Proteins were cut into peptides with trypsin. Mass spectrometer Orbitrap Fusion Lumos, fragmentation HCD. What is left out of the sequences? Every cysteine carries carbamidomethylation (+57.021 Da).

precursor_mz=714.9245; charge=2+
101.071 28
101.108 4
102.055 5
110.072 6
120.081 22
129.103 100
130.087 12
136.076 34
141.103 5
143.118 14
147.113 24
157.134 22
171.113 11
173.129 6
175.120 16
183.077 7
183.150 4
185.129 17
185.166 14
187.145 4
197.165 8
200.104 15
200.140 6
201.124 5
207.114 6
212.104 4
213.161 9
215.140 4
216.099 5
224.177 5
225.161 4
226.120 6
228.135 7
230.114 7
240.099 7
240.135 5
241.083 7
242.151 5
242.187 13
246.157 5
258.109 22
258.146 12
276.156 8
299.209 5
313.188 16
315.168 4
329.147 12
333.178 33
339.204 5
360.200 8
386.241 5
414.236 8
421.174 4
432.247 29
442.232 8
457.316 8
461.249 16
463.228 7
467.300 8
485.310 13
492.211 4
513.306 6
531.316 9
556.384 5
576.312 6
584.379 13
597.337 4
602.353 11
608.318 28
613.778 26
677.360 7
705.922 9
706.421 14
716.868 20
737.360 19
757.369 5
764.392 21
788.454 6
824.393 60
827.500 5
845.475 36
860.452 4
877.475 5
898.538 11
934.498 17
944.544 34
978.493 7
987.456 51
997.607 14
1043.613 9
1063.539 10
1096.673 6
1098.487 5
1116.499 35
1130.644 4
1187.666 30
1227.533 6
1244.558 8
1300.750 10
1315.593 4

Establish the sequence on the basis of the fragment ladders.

The precursor, m/z 714.9245 with charge state 2+, has neutral mass 1427.834 Da.

y ions in order from the C-terminus, measured from water plus a proton (19.018):
y1 147.113: +128.095 = K
y2 276.156: +129.043 = E
y3 333.178: +57.022 = G
y4 432.247: +99.069 = V
y5 531.316: +99.069 = V
y6 602.353: +71.037 = A
y8 788.454: +186.101 = a gap consistent with S + V
y9 845.475: +57.021 = G
y10 944.544: +99.069 = V
y11 1043.613: +99.069 = V
y12 1130.644: +87.031 = S
y13 1187.666: +57.022 = G
y14 1300.750: +113.084 = L/I
Last y ion to MH+: 128.09 = K

b series, reading in from the N-terminus, initial value a proton (1.007):
b2 242.187: +241.180 = a gap consistent with K + L/I
b3 299.209: +57.022 = G
b4 386.241: +87.032 = S
b5 485.310: +99.069 = V
b6 584.379: +99.069 = V
b 827.500: +243.121 = a gap consistent with D + K, or R + S
b 898.538: +71.038 = A
b 997.607: +99.069 = V
b 1096.673: +99.066 = V
Subtract the last b ion from the whole peptide (MH+, less water): 314.16 = a gap consistent with K + W

Together the steps give KLGSVVG<gap 186.101>AVVGEK, with each open stretch written as its mass. Leu and Ile weigh the same, so both are written L.

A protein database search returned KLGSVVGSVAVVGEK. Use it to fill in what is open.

Gap 186.101 -> SV (186.100)
Calculated mass 1427.835 Da; observed 1427.834 Da.

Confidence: 0.99
Fragment assignments:
| m/z | ion |
|---|---|
| 101.108 | a(1) |
| 102.055 | immonium E |
| 129.103 | y(1)-H2O |
| 130.087 | y(1)-NH3 |
| 147.113 | y(1) |
| 224.177 | b(2)-H2O |
| 225.161 | b(2)-NH3 |
| 242.187 | b(2) |
| 258.146 | y(2)-H2O |
| 276.156 | y(2) |
| 299.209 | b(3) |
| 315.168 | y(3)-H2O |
| 333.178 | y(3) |
| 386.241 | b(4) |
| 414.236 | y(4)-H2O |
| 432.247 | y(4) |
| 457.316 | a(5) |
| 467.300 | b(5)-H2O |
| 485.310 | b(5) |
| 513.306 | y(5)-H2O |
| 531.316 | y(5) |
| 556.384 | a(6) |
| 584.379 | b(6) |
| 602.353 | y(6) |
| 705.922 | precursor-H2O 2+ |
| 706.421 | precursor-NH3 2+ |
| 788.454 | y(8) |
| 827.500 | b(9) |
| 845.475 | y(9) |
| 898.538 | b(10) |
| 944.544 | y(10) |
| 997.607 | b(11) |
| 1043.613 | y(11) |
| 1096.673 | b(12) |
| 1130.644 | y(12) |
| 1187.666 | y(13) |
| 1300.750 | y(14) |
Likely interfering peptide: FSQEGLSTLSNSR/2 at m/z 713.35, with y(1) 175.120, y(4) 463.228, b(4) 492.211, y(5) 576.312, y(6) 677.360, y(7) 764.392, y(8) 877.475, y(9) 934.498, y(10) 1063.539